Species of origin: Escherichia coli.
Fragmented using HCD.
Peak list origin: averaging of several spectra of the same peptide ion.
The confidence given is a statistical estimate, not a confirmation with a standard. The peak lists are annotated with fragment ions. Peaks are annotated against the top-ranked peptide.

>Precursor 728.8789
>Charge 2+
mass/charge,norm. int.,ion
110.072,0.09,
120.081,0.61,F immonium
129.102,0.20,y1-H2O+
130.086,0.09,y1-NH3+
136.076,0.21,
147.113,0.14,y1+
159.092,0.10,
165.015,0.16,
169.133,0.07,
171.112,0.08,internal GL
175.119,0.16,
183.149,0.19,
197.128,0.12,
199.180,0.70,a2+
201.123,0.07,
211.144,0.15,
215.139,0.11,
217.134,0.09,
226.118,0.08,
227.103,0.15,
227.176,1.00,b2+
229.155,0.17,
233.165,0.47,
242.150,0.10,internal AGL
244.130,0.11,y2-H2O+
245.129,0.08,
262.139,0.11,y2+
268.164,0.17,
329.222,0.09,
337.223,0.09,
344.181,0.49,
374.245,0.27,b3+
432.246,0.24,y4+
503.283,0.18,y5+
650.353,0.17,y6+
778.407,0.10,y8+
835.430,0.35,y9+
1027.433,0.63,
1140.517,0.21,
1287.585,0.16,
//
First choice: ILFIC(diox)GGAFAGLDK
Confidence: firm, 99%
Elemental formula: C67H105N15O19S
Calculated monoisotopic mass: 1455.7432 Da
Explained intensity: 51%
Backbone bonds with an ion: 9 of 13
From protein: ATP-dependent Clp protease ATP-binding subunit ClpX (clpX, P0A6H1)
Position in protein: 243-256
Stretches of unproven order: I4-C5, G7-A8, G11-L12